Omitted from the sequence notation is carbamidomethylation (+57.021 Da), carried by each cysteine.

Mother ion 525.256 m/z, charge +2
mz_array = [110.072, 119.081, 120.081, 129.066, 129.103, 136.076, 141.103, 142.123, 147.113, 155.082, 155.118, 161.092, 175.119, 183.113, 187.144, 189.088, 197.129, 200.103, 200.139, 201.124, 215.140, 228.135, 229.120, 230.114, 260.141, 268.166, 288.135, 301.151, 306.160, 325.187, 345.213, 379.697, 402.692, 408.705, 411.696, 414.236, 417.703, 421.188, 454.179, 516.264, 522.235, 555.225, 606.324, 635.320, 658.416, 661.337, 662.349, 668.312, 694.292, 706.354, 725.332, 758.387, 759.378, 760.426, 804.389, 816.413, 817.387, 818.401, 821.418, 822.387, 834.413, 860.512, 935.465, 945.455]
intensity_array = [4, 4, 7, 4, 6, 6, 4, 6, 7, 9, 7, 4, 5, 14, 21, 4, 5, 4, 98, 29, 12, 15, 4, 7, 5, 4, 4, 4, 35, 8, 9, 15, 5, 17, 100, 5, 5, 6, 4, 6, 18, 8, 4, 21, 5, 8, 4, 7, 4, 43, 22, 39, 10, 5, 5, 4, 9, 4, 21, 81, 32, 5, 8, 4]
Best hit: NLPGLTM(+15.99)CK
Conf.: fairly high
Elemental formula: C43H76N12O14S2
Bond coverage: 7 of 8
Measured neutral mass: 1048.497 Da
Residues the ladder does not order: M7-C8
Peaks accounted for: {"y1-H2O": 129.103, "y1": 147.113, "PG internal": 155.082, "LT-CO internal": 187.144, "LT-H2O internal": 197.129, "a2": 200.139, "LT internal": 215.140, "b2": 228.135, "LPG internal": 268.166, "b3": 325.187, "y7-CH4SO++": 379.697, "y7-H2O++": 402.692, "y7++": 411.696, "y3": 454.179, "y4": 555.225, "y6-CH4SO": 661.337, "y5": 668.312, "y6": 725.332, "y7-CH4SO": 758.387, "y7": 822.387, "y8": 935.465}

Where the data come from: Species: Scophthalmus maximus. Experimental condition: material: liver lipid droplets; time: 48 hours post-injection; treatment: PBS injection (control). Digestion protease: trypsin. Instrument: Q Exactive HF; fragmentation: HCD.